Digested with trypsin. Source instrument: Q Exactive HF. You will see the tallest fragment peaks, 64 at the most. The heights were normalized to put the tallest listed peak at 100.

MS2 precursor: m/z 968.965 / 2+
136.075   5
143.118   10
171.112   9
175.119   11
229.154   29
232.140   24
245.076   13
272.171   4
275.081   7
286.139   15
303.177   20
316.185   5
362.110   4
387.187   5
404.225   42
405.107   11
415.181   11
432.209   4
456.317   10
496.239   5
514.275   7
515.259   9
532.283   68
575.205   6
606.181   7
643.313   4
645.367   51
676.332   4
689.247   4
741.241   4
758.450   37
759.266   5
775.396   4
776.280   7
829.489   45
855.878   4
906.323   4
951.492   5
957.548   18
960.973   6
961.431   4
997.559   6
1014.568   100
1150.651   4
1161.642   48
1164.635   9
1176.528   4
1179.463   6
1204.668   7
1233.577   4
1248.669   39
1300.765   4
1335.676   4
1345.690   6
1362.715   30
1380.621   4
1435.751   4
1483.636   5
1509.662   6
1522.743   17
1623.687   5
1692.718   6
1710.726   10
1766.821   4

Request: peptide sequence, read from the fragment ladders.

Converting the precursor at m/z 968.965 (2+) to neutral mass gives 1935.915 Da.

Reading the y ions from the C-terminus, with water plus a proton (19.018) as the start:
y1 175.119: +156.101 = R
y2 232.140: +57.021 = G
y3 303.177: +71.037 = A
y4 404.225: +101.048 = T
y5 532.283: +128.058 = Q
y6 645.367: +113.084 = L/I
y7 758.450: +113.083 = L/I
y8 829.489: +71.039 = A
y9 957.548: +128.059 = Q
y10 1014.568: +57.020 = G
y11 1161.642: +147.074 = F
y12 1248.669: +87.027 = S
y13 1362.715: +114.046 = N
y14 1522.743: +160.028 = C(+57.02)
y16 1766.821: +244.078 = perhaps D + E, or M(+15.99) + P (order unknown)
Whole peptide (MH+) minus the last y ion: 170.10 = perhaps A + V, or G + L/I (order unknown)

Reading from the N-terminal end, the b series starts at a proton (1.007):
b2 171.112: +170.105 = perhaps A + V, or G + L/I (order unknown)
b3 286.139: +115.027 = D
b4 415.181: +129.042 = E
b 776.280: +361.099 = a stretch of undetermined residues
b 1179.463: +403.183 = a stretch of undetermined residues

Sequence with mass gaps: [170.105]DEC(+57.02)NSFGQALLQTAGR. L stands for leucine or isoleucine, which have the same mass.

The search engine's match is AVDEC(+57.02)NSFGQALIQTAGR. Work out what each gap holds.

The gap of 170.105 is AV, calculated 170.106.
Its calculated mass is 1935.911 Da, and the precursor gives 1935.915.

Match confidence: almost certain, 99%
Peak identities: [(143.118, "a2"), (171.112, "b2"), (175.119, "y1"), (232.140, "y2"), (245.076, "int(DE)"), (275.081, "int(C(+57.02)N)"), (286.139, "b3"), (303.177, "y3"), (362.110, "int(C(+57.02)NS)"), (387.187, "a4"), (404.225, "y4"), (405.107, "int(DEC(+57.02))"), (415.181, "b4"), (514.275, "y5-18"), (515.259, "y5-17"), (532.283, "y5"), (645.367, "y6"), (758.450, "y7"), (759.266, "b7-17"), (776.280, "b7"), (829.489, "y8"), (906.323, "b8-17"), (957.548, "y9"), (1014.568, "y10"), (1161.642, "y11"), (1179.463, "b11"), (1248.669, "y12"), (1345.690, "y13-17"), (1362.715, "y13"), (1522.743, "y14"), (1766.821, "y16")]